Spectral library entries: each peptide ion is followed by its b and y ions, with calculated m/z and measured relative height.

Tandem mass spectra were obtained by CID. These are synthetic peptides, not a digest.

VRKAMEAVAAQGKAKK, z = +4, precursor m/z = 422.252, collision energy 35
128.592 1 b2²⁺
138.108 1 y2²⁺
147.113 4 y1
177.792 1 y5³⁺
192.640 1 b3²⁺
196.121 1 b5³⁺
220.478 1 y6³⁺
228.158 2 b4²⁺
237.674 1 y4²⁺
239.135 4 b6³⁺
244.157 1 y7³⁺
256.177 11 b2
266.184 2 y5²⁺
275.208 1 y2
293.678 3 b5²⁺
295.837 1 b8³⁺
300.859 2 y9³⁺
319.516 1 b9³⁺
324.538 1 y10³⁺
330.214 3 y6²⁺
343.195 2 b10³⁺
346.245 7 y3
358.200 13 b6²⁺
365.732 6 y7²⁺
367.552 1 y11³⁺
384.272 6 b3
393.718 23 b7²⁺
401.251 26 y8²⁺
411.232 3 y12³⁺
443.252 20 b8²⁺
447.587 1 b13³⁺
450.785 14 y9²⁺
455.309 7 b4
471.266 4 b14³⁺
474.340 2 y4
477.610 25 y14³⁺
478.771 22 b9²⁺
486.303 29 y10²⁺
514.289 100 b10²⁺
531.361 13 y5
550.825 10 y11²⁺
578.319 4 b11²⁺
586.349 7 b5
606.830 1 b12²⁺
616.345 2 y12²⁺
651.864 1 y13²⁺
659.420 2 y6
670.877 2 b13²⁺
706.396 5 b14²⁺
715.392 6 b6
730.457 2 y7
770.443 1 b15²⁺
786.429 5 b7
801.494 2 y8
885.497 2 b8
900.562 1 y9
956.535 1 b9
1027.572 1 b10
1155.630 1 b11
1212.652 1 b12

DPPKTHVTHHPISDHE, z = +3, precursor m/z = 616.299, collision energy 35
213.087 3 b2
244.093 2 y4²⁺
285.119 14 y2
310.140 2 b3
349.161 11 y6²⁺
388.208 4 b7²⁺
400.146 4 y3
417.691 27 y7²⁺
438.235 3 b4
486.220 17 y8²⁺
487.178 4 y4
507.262 11 b9²⁺
536.744 11 y9²⁺
539.282 6 b5
575.791 37 b10²⁺
586.278 20 y10²⁺
600.262 17 y5
624.318 3 b11²⁺
654.808 5 y11²⁺
676.341 4 b6
680.860 3 b12²⁺
697.315 100 y6
705.331 29 y12²⁺
724.376 33 b13²⁺
769.379 36 y13²⁺
775.410 4 b7
781.889 16 b14²⁺
817.905 80 y14²⁺
834.374 15 y7
850.419 33 b15²⁺
866.432 1 y15²⁺
876.457 5 b8
971.433 6 y8
1013.516 7 b9
1072.481 2 y9
1171.549 1 y10
1409.656 1 y12

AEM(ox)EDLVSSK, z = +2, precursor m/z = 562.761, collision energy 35
201.087 10 b2
234.145 6 y2
267.168 1 y5²⁺
321.177 54 y3
324.682 1 y6²⁺
348.122 8 b3
389.203 1 y7²⁺
420.245 21 y4
462.721 100 y8²⁺
477.165 6 b4
527.242 12 y9²⁺
533.329 11 y5
592.192 7 b5
648.356 20 y6
705.276 13 b6
777.399 45 y7
804.344 36 b7
891.376 6 b8
924.434 69 y8
978.408 2 b9
1053.477 1 y9

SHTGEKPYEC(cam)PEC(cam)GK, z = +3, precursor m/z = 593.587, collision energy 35
182.586 1 y3²⁺
192.087 1 b4²⁺
204.134 1 y2
225.098 28 b2
247.107 1 y4²⁺
256.609 1 b5²⁺
295.634 1 y5²⁺
326.146 4 b3
364.165 9 y3
369.182 1 b7²⁺
375.649 2 y6²⁺
383.167 1 b4
440.170 1 y7²⁺
450.714 1 b8²⁺
493.208 1 y4
512.210 2 b5
515.235 2 b9²⁺
521.702 1 y8²⁺
590.260 1 y5
634.276 4 y10²⁺
640.305 2 b6
643.777 1 b11²⁺
727.308 100 y12²⁺
737.358 1 b7
750.291 9 y6
816.825 2 b14²⁺
846.361 1 y14²⁺
879.333 4 y7
900.421 1 b8
1029.464 1 b9
1042.397 1 y8
1139.450 11 y9
1189.494 1 b10
1267.545 1 y10
1286.547 1 b11
1415.590 1 b12

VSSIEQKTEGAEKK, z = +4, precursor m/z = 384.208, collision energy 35
138.108 1 y2²⁺
147.113 1 y1
159.101 3 y4³⁺
187.108 4 b2
202.629 1 y3²⁺
221.122 1 y6³⁺
238.147 1 y4²⁺
254.805 1 y7³⁺
266.658 3 y5²⁺
274.140 1 b3
275.208 2 y2
297.503 1 y8³⁺
331.179 1 y6²⁺
340.189 3 y9³⁺
387.224 1 b4
404.250 1 y3
420.898 7 y11³⁺
437.237 1 b8²⁺
449.909 58 y12³⁺
463.240 2 b13³⁺
475.287 1 y4
478.919 100 y13³⁺
501.759 2 b9²⁺
509.780 4 y9²⁺
516.266 1 b5
530.269 1 b10²⁺
532.309 2 y5
565.788 9 b11²⁺
574.301 22 y10²⁺
630.309 1 b12²⁺
630.843 6 y11²⁺
644.325 1 b6
661.352 1 y6
674.359 1 y12²⁺
694.357 1 b13²⁺
762.399 1 y7
772.420 1 b7
873.468 1 b8
890.494 1 y8
1002.510 1 b9
1018.553 1 y9
1147.595 1 y10

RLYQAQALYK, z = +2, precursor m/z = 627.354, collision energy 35
270.192 1 b2
310.176 33 y2
316.679 5 b5²⁺
347.200 1 y6²⁺
380.709 7 b6²⁺
411.229 1 y7²⁺
416.227 20 b7²⁺
423.260 8 y3
433.256 3 b3
472.769 4 b8²⁺
492.761 1 y8²⁺
494.297 10 y4
549.303 1 y9²⁺
554.301 2 b9²⁺
561.314 12 b4
622.356 1 y5
632.352 3 b5
693.393 5 y6
760.410 22 b6
821.452 2 y7
831.447 44 b7
944.531 100 b8
984.515 2 y8
1097.599 4 y9
1107.595 42 b9